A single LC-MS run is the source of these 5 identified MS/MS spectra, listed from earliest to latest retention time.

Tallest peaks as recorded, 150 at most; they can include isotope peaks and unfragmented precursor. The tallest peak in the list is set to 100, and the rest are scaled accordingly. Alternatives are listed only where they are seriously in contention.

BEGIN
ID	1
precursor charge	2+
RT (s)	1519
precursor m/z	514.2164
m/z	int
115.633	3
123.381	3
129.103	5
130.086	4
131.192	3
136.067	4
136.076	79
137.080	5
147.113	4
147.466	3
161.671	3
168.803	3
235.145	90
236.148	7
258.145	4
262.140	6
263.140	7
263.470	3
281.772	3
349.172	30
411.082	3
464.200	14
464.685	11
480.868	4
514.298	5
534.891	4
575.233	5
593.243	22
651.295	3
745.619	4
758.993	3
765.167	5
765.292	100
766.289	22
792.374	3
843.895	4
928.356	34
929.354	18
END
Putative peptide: VYGDEN[+0.9840]SDK (prob. 99%)
Bond coverage: 7 of 8; Protein's organism: Homo sapiens
Annotation: [(765.29, "y7"), (235.15, "a2"), (136.08, "imm Y"), (928.36, "y8"), (349.17, "y3"), (766.29, "y7+i"), (593.24, "y5"), (929.35, "y8+i"), (464.20, "y4"), (464.69, "y8^2"), (263.14, "b2"), (236.15, "a2+i"), (262.14, "y2"), (575.23, "y5-H2O"), (137.08, "imm Y+i"), (129.10, "y1-H2O"), (147.11, "y1"), (130.09, "y1-NH3")]

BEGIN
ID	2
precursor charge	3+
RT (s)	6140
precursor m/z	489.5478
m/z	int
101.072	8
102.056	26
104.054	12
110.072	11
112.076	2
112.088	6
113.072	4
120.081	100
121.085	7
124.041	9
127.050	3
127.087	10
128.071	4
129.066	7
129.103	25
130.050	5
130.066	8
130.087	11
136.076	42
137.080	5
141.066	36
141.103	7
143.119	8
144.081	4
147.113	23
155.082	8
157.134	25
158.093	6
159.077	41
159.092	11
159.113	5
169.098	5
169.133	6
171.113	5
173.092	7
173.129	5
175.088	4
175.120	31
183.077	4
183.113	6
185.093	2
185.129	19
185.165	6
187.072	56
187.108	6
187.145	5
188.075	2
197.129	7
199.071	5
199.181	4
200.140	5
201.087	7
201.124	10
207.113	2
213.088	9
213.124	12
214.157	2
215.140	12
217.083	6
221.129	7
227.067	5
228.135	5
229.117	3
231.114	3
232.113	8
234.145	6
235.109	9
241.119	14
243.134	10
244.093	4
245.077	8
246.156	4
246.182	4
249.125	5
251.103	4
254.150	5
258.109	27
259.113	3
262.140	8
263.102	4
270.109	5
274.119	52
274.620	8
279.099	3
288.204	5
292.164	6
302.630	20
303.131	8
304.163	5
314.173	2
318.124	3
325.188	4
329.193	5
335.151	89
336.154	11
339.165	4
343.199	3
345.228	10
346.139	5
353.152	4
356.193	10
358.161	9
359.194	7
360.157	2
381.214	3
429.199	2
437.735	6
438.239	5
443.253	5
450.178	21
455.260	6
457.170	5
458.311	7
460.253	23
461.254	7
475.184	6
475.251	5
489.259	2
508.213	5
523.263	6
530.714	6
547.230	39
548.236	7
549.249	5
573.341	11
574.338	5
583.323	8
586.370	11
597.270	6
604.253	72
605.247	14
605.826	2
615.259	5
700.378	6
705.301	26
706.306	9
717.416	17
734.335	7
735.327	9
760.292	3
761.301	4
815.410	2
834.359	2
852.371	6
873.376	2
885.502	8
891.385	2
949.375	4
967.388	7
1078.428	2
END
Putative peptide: GEALEDFTGPDC[+57.0215]R (prob. 99%)
Bond coverage: 10 of 12; Protein's organism: Homo sapiens
Annotation: [(120.08, "imm F"), (335.15, "y2"), (604.25, "y5"), (187.07, "b2"), (274.12, "y4^2"), (159.08, "a2"), (547.23, "y4"), (175.12, "y1"), (258.11, "b3"), (705.30, "y6"), (102.06, "imm E"), (157.13, "internal AL-CO"), (450.18, "y3"), (302.63, "y5^2"), (185.13, "internal AL"), (215.14, "internal LE-CO"), (336.15, "y2+i"), (243.13, "internal LE"), (127.09, "internal GP-CO"), (358.16, "internal LED"), (706.31, "y6+i"), (235.11, "internal DF-CO"), (213.09, "internal PD"), (155.08, "internal GP"), (274.62, "y4^2+i"), (303.13, "y5^2+i"), (245.08, "internal ED"), (121.09, "imm F+i"), (221.13, "internal FT-CO"), (201.09, "internal EA"), (967.39, "y8"), (548.24, "y4+i"), (173.09, "internal EA-CO"), (158.09, "y1-NH3"), (217.08, "internal ED-CO"), (852.37, "y7"), (112.09, "imm R-NH3"), (615.26, "b6"), (270.11, "internal GPD"), (227.07, "internal ED-H2O"), (249.13, "internal FT"), (353.15, "y6^2"), (183.08, "internal EA-H2O"), (263.10, "internal DF"), (318.12, "y2-NH3"), (259.11, "b3+i"), (231.11, "internal FT-H2O"), (314.17, "internal EAL"), (188.08, "b2+i"), (834.36, "y7-H2O"), (185.09, "internal PD-CO"), (429.20, "internal ALED"), (1078.43, "y9-H2O")]

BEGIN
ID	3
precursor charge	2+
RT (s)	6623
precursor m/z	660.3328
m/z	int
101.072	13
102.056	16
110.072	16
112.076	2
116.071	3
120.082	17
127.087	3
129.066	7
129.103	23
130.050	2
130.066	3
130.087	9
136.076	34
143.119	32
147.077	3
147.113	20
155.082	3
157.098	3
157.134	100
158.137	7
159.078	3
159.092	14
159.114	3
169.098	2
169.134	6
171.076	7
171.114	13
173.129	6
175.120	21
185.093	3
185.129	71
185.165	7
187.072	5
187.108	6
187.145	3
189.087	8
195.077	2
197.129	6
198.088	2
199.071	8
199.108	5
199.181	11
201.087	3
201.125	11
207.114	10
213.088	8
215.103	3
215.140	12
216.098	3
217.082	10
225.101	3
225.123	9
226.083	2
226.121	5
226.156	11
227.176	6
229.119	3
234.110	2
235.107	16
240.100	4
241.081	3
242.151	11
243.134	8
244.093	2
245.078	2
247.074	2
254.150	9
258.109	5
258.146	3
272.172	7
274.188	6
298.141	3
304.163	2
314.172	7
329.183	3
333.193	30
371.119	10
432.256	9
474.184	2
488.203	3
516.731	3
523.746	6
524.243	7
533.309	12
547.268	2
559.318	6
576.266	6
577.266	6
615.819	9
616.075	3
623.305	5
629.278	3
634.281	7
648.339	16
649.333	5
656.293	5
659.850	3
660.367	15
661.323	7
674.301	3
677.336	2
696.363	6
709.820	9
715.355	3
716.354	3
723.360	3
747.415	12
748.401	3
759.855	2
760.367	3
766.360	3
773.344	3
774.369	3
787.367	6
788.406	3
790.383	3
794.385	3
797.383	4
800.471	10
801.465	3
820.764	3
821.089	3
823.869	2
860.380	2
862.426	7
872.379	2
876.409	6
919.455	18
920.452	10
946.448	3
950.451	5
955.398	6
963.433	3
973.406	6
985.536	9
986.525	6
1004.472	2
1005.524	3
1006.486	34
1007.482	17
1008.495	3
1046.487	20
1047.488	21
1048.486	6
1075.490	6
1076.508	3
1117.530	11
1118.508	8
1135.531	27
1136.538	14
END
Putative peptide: ALESGDVN[+0.9840]TVWK (prob. 99%)
Bond coverage: 8 of 11; Protein's organism: Homo sapiens
Annotation: [(157.13, "a2"), (185.13, "b2"), (1006.49, "y9"), (333.19, "y2"), (1135.53, "y10"), (129.10, "y1-H2O"), (147.11, "y1"), (919.46, "y8"), (1007.48, "y9+i"), (102.06, "imm E"), (648.34, "y5"), (1136.54, "y10+i"), (159.09, "imm W"), (533.31, "y4"), (1117.53, "y10-H2O"), (920.45, "y8+i"), (130.09, "y1-NH3"), (1118.51, "y10-NH3"), (314.17, "b3"), (862.43, "y7"), (158.14, "a2+i"), (1008.50, "y9+2i")]

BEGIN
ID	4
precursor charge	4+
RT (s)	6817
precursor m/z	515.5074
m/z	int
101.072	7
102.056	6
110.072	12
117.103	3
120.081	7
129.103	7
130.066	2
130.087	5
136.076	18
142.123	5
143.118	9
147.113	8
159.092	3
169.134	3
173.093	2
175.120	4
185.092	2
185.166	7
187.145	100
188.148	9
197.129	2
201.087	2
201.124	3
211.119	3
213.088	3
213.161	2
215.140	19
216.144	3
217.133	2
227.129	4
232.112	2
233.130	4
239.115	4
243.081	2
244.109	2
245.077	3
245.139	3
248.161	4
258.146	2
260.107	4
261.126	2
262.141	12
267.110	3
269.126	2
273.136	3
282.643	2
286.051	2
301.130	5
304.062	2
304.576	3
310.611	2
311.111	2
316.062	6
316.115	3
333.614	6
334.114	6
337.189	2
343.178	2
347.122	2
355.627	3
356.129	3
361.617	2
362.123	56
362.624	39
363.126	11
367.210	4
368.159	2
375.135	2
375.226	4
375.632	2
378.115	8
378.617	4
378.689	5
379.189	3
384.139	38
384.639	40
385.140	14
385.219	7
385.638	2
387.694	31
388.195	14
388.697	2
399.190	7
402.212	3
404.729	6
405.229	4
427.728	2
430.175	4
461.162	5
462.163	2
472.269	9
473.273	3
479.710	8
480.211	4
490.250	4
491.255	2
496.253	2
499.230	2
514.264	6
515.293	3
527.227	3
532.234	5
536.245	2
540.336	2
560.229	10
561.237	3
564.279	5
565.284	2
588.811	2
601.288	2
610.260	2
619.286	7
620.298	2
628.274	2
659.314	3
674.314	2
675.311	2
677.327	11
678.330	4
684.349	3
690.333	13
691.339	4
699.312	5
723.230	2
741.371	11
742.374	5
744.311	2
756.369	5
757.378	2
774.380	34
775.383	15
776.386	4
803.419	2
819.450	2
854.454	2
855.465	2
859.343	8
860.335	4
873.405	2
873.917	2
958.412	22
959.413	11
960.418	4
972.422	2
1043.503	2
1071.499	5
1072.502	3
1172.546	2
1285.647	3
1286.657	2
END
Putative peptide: TIVC[+57.0215]YHPSVDIPYEHTK (prob. 99%)
Bond coverage: 8 of 16; Protein's organism: Homo sapiens
Annotation: [(187.15, "a2"), (774.38, "y6"), (387.69, "y6^2"), (215.14, "b2"), (136.08, "imm Y"), (775.38, "y6+i"), (388.20, "y6^2+i"), (110.07, "imm H"), (677.33, "y5"), (560.23, "internal VC[+57.0215]YH"), (188.15, "a2+i"), (147.11, "y1"), (129.10, "y1-H2O"), (385.22, "y3"), (399.19, "internal PSVD"), (102.06, "imm E"), (378.69, "y6-H2O^2"), (461.16, "internal C[+57.0215]YH"), (756.37, "y6-H2O"), (130.09, "y1-NH3"), (678.33, "y5+i"), (430.18, "internal YEH"), (776.39, "y6+2i"), (367.21, "y3-H2O"), (248.16, "y2"), (527.23, "internal PYEH"), (379.19, "y6-H2O^2+i"), (561.24, "internal VC[+57.0215]YH+i"), (216.14, "b2+i"), (659.31, "y5-H2O"), (388.70, "y6^2+2i"), (628.27, "internal PYEHT"), (757.38, "y6-H2O+i"), (496.25, "y4-H2O"), (1172.55, "b10"), (197.13, "b2-H2O"), (873.41, "y14^2"), (462.16, "internal C[+57.0215]YH+i"), (368.16, "internal EHT")]

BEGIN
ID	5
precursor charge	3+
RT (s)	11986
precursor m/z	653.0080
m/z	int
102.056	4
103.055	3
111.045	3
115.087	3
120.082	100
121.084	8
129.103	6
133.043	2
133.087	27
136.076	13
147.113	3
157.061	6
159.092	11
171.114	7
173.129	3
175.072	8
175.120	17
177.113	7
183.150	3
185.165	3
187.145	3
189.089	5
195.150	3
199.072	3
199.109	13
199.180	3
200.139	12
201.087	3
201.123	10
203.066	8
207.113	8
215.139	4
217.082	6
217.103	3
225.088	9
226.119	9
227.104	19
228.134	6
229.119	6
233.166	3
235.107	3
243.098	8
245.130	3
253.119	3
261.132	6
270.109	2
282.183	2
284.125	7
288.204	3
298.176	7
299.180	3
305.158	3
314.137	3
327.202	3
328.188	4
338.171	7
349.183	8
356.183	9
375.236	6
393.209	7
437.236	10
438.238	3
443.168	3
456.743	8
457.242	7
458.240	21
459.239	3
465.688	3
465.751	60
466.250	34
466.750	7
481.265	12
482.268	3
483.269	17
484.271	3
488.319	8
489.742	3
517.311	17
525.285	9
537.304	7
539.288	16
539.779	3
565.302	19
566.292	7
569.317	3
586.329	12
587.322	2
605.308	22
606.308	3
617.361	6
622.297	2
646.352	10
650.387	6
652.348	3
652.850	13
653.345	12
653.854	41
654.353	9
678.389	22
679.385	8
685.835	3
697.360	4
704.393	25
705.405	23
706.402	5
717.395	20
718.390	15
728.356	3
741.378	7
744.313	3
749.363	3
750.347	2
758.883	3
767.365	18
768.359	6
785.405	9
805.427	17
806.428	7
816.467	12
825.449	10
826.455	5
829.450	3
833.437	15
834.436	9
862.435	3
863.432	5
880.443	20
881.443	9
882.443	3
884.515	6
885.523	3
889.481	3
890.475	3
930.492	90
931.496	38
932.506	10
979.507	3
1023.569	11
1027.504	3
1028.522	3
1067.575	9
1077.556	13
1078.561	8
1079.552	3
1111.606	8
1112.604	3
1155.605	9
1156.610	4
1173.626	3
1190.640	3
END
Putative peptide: SDPEGPALLFPESELSIR (prob. 99%)
Bond coverage: 12 of 17; Protein's organism: Homo sapiens
Annotation: [(120.08, "imm F"), (930.49, "y8"), (465.75, "y8^2"), (931.50, "y8+i"), (466.25, "y8^2+i"), (704.39, "y6"), (880.44, "b9"), (565.30, "internal PEGPAL"), (227.10, "internal PE"), (767.37, "b8"), (175.12, "y1"), (539.29, "y9^2"), (833.44, "y7"), (199.11, "internal PE-CO"), (1077.56, "y9"), (932.51, "y8+2i"), (201.12, "internal LS"), (834.44, "y7+i"), (881.44, "b9+i"), (226.12, "internal GPA"), (456.74, "y8-H2O^2"), (1078.56, "y9+i"), (203.07, "b2"), (175.07, "a2"), (121.08, "imm F+i"), (488.32, "y4"), (457.24, "y8-H2O^2+i"), (284.13, "internal PEG"), (466.75, "y8^2+2i"), (217.08, "internal ES"), (617.36, "y5"), (375.24, "y3"), (189.09, "internal ES-CO"), (102.06, "imm E"), (173.13, "internal LS-CO"), (1190.64, "y10"), (829.45, "y15^2"), (862.44, "b9-H2O"), (1173.63, "y10-NH3"), (199.07, "internal ES-H2O"), (1027.50, "b10"), (882.44, "b9+2i"), (245.13, "internal FP"), (288.20, "y2"), (314.14, "internal PES"), (282.18, "internal PAL"), (587.32, "y10-NH3^2")]

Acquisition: The sample originates from Homo sapiens. Sample details: material: colorectal tissue, microdissected cells (FFPE); clinical group: adenoma. The sample was digested using trypsin. Peptide fragmentation: HCD.